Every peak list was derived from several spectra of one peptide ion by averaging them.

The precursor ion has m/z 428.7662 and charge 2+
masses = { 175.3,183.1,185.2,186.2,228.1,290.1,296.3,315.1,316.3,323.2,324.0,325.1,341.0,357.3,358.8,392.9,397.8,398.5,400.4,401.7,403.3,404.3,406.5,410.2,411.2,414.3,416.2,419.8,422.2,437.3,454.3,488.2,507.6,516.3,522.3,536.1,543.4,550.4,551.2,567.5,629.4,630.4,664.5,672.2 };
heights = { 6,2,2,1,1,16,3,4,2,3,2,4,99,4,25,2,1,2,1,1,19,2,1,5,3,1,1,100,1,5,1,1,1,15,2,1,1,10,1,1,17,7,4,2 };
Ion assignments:
* 175.3 = y1
* 290.1 = y2
* 315.1 = y5^2+
* 323.2 = b3-H2O
* 341.0 = b3
* 403.3 = y3
* 404.3 = y3 iso1
* 419.8 = p-H2O^2+
* 437.3 = b4-NH3
* 516.3 = y4
* 550.4 = b5-NH3
* 629.4 = y5
* 630.4 = y5 iso1
* 664.5 = b6-H2O
Candidates, best first: {"QVILLDR": "98%"}
PTMs: none
Theoretical neutral mass: 855.5178 Da
Share of listed intensity explained: 79%
Backbone bonds with an ion: 5 of 6
Protein's organism: Schizosaccharomyces pombe
Order not shown by the fragments: Q1-V2

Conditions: Sample from Schizosaccharomyces pombe. Ions fragmented via CID. Fragment masses are of low resolution, good to about 0.5 m/z.